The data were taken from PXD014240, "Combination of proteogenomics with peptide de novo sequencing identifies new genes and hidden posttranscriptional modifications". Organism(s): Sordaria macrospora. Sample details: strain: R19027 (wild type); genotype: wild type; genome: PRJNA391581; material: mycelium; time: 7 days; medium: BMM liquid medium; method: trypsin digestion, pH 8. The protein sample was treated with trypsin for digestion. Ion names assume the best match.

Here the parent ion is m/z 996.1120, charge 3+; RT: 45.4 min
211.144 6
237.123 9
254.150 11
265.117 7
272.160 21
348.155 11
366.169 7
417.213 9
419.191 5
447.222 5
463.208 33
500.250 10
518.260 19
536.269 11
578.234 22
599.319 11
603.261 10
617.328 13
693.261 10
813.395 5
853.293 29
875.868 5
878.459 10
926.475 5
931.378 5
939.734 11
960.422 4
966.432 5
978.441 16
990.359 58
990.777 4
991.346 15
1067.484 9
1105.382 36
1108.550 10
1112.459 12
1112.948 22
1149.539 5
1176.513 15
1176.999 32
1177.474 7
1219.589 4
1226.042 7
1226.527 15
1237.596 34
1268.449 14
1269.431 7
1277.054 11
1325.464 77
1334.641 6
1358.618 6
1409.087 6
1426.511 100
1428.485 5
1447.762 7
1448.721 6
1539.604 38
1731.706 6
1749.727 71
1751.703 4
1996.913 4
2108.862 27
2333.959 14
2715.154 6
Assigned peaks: 211.144 (internal-PL); 237.123 (internal-TY-CO); 254.150 (b3-H2O); 265.117 (internal-TY); 272.160 (b3); 417.213 (b4-H2O); 463.208 (y3); 518.260 (b5-H2O); 536.269 (b5); 578.234 (y4); 617.328 (b6-H2O); 693.261 (y5); 853.293 (y6); 878.459 (b8); 931.378 (y15-NH3 2+); 990.359 (y7); 1105.382 (y8); 1108.550 (b10); 1112.459 (y18 2+); 1176.513 (y19 2+); 1219.589 (b11-H2O); 1226.042 (y20 2+); 1237.596 (b11); 1268.449 (y9); 1325.464 (y10); 1334.641 (b12); 1426.511 (y11); 1539.604 (y12); 1731.706 (y14-H2O); 1749.727 (y14); 2108.862 (y17); 2333.959 (y19-H2O); 2715.154 (y22)
Peptide matches:
* AVTYTVKDTEEPLLTGYDHC(cam)DDC(cam)QR - almost certain, 99%
Mods: carbamidomethylation on C20 and carbamidomethylation on C23; Formula: C125H192N34O47S2; Error: +0.7 ppm; Intensity explained: 73%